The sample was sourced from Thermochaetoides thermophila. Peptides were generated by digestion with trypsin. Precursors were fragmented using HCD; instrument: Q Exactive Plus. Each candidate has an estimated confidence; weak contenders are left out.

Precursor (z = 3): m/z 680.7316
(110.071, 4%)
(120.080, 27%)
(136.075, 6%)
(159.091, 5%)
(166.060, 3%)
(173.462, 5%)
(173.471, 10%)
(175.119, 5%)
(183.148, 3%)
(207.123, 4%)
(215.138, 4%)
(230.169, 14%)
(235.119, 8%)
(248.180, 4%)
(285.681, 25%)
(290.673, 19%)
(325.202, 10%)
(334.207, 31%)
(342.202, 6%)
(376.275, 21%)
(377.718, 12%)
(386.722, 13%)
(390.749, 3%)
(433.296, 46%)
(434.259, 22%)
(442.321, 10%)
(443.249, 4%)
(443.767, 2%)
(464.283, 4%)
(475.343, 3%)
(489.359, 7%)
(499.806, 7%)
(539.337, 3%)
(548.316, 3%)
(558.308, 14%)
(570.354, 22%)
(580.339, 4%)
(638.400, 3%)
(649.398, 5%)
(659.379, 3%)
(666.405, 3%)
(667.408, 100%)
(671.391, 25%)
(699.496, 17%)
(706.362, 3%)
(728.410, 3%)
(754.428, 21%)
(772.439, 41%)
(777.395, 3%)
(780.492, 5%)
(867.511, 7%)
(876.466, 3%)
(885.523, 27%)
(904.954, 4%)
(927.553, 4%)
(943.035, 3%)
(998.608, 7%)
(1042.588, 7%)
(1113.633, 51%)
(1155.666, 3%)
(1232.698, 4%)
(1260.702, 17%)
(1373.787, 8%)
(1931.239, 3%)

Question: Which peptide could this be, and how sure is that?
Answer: [+229.1629]-DGGVLTILDFLPHGK[+229.1629] 99%

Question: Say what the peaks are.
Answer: 667.408 (y4+); 1113.633 (b9+); 433.296 (y2+); 772.439 (b6+); 334.207 (y4++); 885.523 (b7+); 120.080 (imm F); 285.681 (y3++); 671.391 (b5+); 570.354 (y3+); 376.275 (y1+); 754.428 (b6-H2O+); 1260.702 (b10+); 558.308 (b4+); 230.169 (tag ion); 235.119 (internal PH); 1373.787 (b11+); 998.608 (b8+); 867.511 (b7-H2O+); 1042.588 (y7+); 342.202 (internal ILD); 780.492 (y5+); 649.398 (y4-H2O+); 110.071 (imm H); 443.249 (internal TILD); 207.123 (internal PH-CO); 464.283 (y6++); 927.553 (y6+); 215.138 (internal LT); 390.749 (y5++); 1155.666 (y8+)

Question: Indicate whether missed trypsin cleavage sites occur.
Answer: No.

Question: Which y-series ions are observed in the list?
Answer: y1, y2, y3, y4, y5, y6, y7 and y8.